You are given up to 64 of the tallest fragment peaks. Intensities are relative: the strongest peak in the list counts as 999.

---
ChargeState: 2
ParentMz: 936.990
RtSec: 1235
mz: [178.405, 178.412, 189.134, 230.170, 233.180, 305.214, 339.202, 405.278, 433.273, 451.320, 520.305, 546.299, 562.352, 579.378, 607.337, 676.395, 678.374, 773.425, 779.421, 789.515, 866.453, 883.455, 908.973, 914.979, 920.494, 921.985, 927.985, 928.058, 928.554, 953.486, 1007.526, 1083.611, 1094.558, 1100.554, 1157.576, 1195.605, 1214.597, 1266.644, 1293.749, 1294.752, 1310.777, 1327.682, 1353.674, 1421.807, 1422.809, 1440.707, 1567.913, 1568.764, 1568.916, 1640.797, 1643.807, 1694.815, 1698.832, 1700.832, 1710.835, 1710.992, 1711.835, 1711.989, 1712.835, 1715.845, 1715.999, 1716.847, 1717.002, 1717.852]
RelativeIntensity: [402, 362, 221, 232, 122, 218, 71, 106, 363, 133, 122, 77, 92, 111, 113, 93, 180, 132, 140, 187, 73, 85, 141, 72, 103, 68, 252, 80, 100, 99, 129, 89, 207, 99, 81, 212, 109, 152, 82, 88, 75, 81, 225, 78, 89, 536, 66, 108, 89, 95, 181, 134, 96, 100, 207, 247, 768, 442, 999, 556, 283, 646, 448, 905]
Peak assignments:
189.134: y(1)
546.299: y(6)
773.425: y(9)
920.494: y(10)
1007.526: y(11)
1094.558: y(12)
1195.605: y(13)
1266.644: y(14)
1353.674: y(15)
1440.707: y(16)
433.273: b(1)
520.305: b(2)
607.337: b(3)
678.374: b(4)
779.421: b(5)
866.453: b(6)
953.486: b(7)
1100.554: b(8)
1157.576: b(9)
1214.597: b(10)
1327.682: b(11)
1568.764: b(15)-NH3
405.278: a(1)
927.985: parent-H2O++
305.214: whole tag
Likeliest peptide: [+304.2071]-QSSATSSFGGLGGGSVR[+14.0157] (0.90)
Molecular formula: C72[13C]7H130N22[15N]2O28
Bond coverage: 12 of 16
From protein: Keratin, type I cytoskeletal 19 (KRT19, P08727)
Species: Homo sapiens
Order not fixed by the main ion series: G12-V16

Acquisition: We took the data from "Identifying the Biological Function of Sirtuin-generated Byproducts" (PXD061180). Species: Homo sapiens. Sample details: strain: HCT116; material: cell lysate; extract: soluble fraction after 48-58 °C heat gradient; multiplexed treatments: water control, O-acetyl-ADP-ribose, ADP-ribose, nicotinamide, NAD, AMP (1 mM each). The peptides come from proteins digested with trypsin. Measured on Orbitrap Fusion Lumos (HCD).